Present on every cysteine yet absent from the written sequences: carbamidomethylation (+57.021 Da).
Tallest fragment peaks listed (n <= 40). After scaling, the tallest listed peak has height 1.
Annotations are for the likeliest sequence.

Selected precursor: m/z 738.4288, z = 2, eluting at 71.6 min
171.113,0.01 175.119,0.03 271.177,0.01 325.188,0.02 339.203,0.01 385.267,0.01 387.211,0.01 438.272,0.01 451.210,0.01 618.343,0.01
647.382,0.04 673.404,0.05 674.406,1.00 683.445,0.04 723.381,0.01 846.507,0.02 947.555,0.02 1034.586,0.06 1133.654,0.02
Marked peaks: 1034.586 y_9; 683.445 y_6; 846.507 y_7; 1133.654 y_10; 325.188 b_4-H2O; 947.555 y_8; 171.113 b_2
Proposed sequence: LGATVSTYPLQVVK (prob. 90%)
Modifications: none
Elemental formula: C68H114N16O20
Monoisotopic mass: 1474.8395 Da
Matched intensity: 13%
Bonds covered: 6 of 13
Protein match: Peroxisomal nicotinamide adenine dinucleotide carrier (KIW84_063108, A0A9D4W6T9)
Order not shown by the fragments: L1-G2, A3-T4, P9-K14

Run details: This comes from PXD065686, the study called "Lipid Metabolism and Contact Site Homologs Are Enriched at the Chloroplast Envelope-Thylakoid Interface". The sample originates from Lathyrus oleraceus. The sample: material: chloroplast membrane fraction; extract: sucrose gradient membrane fraction, in-gel tryptic digest. The digest was prepared with trypsin. The peptides were measured on Orbitrap Eclipse.